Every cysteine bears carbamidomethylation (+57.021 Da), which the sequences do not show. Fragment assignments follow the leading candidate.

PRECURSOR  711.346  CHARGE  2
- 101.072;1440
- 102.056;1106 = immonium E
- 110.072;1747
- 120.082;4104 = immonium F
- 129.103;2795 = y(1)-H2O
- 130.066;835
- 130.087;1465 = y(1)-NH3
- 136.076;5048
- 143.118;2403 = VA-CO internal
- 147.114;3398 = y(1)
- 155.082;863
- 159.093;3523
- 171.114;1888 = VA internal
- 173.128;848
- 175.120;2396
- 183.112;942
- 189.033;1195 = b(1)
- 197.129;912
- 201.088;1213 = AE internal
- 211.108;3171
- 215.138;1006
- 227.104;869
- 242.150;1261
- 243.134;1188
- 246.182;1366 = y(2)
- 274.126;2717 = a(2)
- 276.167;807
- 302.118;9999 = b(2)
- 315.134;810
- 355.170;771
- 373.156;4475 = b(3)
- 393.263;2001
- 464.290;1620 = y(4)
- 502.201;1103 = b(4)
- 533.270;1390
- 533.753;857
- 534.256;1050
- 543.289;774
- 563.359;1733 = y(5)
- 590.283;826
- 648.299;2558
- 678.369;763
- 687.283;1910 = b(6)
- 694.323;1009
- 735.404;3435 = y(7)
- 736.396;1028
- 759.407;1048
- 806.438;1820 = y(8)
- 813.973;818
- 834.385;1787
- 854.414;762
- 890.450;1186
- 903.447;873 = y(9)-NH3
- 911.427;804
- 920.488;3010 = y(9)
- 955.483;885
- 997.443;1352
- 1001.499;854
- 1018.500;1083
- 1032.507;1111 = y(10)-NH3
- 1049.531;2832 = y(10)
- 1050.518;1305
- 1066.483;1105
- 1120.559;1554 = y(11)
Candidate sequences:
  (+27.99)-CLAENAGDVAFVK	90%
PTMs: formylation on the N-terminus
Calculated mass: 1420.6657 Da
Share of listed intensity explained: 52%
Bond coverage: 10 of 12
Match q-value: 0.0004
Taxon: Homo sapiens
Stretches of unproven order: G7-D8, A10-F11

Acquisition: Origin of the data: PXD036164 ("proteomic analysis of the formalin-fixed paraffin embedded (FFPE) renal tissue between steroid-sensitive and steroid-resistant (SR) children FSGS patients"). Organism: Homo sapiens. enzyme=trypsin. Tandem mass spectra were obtained on Q Exactive HF by means of HCD fragmentation.